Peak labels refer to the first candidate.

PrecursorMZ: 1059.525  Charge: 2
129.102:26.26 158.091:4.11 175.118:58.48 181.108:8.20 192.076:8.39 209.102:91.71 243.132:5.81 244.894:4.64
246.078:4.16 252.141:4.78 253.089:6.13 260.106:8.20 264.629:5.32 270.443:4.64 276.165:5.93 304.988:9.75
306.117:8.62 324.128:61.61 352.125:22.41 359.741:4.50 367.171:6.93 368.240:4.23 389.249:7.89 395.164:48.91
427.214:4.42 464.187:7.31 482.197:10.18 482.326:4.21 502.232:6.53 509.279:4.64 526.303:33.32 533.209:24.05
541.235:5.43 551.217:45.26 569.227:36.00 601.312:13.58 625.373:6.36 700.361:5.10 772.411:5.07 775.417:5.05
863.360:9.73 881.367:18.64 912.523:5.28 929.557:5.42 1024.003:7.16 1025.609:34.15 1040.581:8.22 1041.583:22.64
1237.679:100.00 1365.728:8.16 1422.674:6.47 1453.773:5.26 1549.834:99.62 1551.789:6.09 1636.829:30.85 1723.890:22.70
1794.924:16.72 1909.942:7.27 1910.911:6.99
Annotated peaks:
158.09  y1-NH3
175.12  y1
181.11  a2
209.10  b2
276.17  y2
306.12  b3-H2O
324.13  b3
367.17  a4
389.25  y3
395.16  b4
464.19  b5-H2O
482.20  b5
509.28  y4-NH3
526.30  y4
541.24  a6
551.22  b6-H2O
569.23  b6
625.37  y5
775.42  y14^2
863.36  b9-H2O
881.37  b9
912.52  y8
1024.00  y19^2
1025.61  y9
1237.68  y11
1365.73  y12
1549.83  y14
1723.89  y16
1794.92  y17
1909.94  y18
Proposed peptides: {"AHDASSPSQPDLSSLVHLTR": 0.99}
Mods: none
Elemental formula: C89H144N28O32
Cleavages seen: 15 of 19
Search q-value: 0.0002
Organism: Mus musculus

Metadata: Biological source: Mus musculus. Experimental condition: material: male germ cells; fraction: fraction 3. Digestion was done with trypsin. Instrument used: Q Exactive HF. Fragmentation used: HCD.